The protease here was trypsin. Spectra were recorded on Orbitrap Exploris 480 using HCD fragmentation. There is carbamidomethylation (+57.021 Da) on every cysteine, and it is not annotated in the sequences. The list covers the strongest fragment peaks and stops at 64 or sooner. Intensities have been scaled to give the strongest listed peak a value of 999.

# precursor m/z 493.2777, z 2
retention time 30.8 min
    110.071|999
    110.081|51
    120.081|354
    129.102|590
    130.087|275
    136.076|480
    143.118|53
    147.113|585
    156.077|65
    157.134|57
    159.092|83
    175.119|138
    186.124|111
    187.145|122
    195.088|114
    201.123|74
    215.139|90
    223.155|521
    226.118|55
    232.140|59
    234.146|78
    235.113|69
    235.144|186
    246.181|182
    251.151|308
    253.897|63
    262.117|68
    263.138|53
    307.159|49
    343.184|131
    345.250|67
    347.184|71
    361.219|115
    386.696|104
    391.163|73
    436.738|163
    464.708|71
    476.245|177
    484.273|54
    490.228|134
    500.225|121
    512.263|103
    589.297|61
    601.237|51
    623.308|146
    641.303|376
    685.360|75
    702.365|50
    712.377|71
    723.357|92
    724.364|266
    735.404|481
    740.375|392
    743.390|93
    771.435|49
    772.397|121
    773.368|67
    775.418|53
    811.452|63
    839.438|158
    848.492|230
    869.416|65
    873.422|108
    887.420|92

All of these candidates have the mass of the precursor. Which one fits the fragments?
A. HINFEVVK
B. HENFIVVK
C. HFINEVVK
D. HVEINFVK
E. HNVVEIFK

The answer is HINFEVVK, option A. Count of matched b and y ions: 10 for A, 7 for B, 8 for C, 5 for D and 3 for E.

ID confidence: 99%
Ion assignments:
- H immonium, 110.071
- F immonium, 120.081
- y1-H2O, 129.102
- y1-NH3, 130.087
- y1, 147.113
- a2, 223.155
- y2, 246.181
- b2, 251.151
- int(NF), 262.117
- y3, 345.250
- b3-H2O, 347.184
- int(NFE), 391.163
- prec-H2O++, 484.273
- int(NFEV), 490.228
- b4, 512.263
- b5, 641.303
- a6, 712.377
- y6, 735.404
- b6, 740.375
- a7, 811.452
- b7, 839.438
- y7, 848.492